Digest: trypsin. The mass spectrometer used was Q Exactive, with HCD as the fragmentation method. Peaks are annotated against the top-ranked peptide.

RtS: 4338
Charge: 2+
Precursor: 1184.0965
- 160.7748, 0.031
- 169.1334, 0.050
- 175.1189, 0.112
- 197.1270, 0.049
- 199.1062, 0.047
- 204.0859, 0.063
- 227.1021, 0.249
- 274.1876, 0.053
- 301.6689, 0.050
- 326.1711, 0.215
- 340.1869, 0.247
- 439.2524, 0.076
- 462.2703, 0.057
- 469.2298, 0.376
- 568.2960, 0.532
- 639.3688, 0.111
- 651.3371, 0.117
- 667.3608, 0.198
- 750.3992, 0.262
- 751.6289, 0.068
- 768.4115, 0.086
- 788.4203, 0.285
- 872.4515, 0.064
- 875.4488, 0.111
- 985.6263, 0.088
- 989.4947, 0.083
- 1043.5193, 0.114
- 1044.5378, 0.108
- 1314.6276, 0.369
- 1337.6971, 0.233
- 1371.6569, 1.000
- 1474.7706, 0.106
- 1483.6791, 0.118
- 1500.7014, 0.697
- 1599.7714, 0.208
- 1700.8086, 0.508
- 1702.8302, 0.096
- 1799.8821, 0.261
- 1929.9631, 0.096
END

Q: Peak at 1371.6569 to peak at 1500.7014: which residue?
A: The peaks are 129.0445 apart, matching glutamate (E) with residue mass 129.0426.

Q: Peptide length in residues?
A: It contains 22 residues.

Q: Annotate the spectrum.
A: y1 +R at 175.1189, y2 +V at 274.1876, y4 +ST at 462.2703, y7 +PQT at 788.4203, y8 +S at 875.4488, y9 +N at 989.4947, y12 +PNN at 1314.6276, y13 +G at 1371.6569, y14 +E at 1500.7014, y15 +V at 1599.7714, y16 +T at 1700.8086, y17 +V at 1799.8821, b2 +VP at 197.1270, b3 +E at 326.1711, b4 +I at 439.2524, b5 +E at 568.2960, b6 +V at 667.3608, b7 +T at 768.4115, y14-NH3 at 1483.6791, b7-H2O at 750.3992, a2 at 169.1334, a6 at 639.3688, PE-CO internal at 199.1062, PE internal at 227.1021, PEI internal at 340.1869, PEIE internal at 469.2298

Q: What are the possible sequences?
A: {"VPEIEVTVEGPNNNSPQTSTVR": "almost certain"}

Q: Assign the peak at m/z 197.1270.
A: m/z 197.1270, ion b2, the first 2 residues (VP), charge 1+.

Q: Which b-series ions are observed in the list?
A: b2, b3, b4, b5, b6 and b7.

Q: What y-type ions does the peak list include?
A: y1, y2, y4, y7, y8, y9, y12, y13, y14, y15, y16 and y17.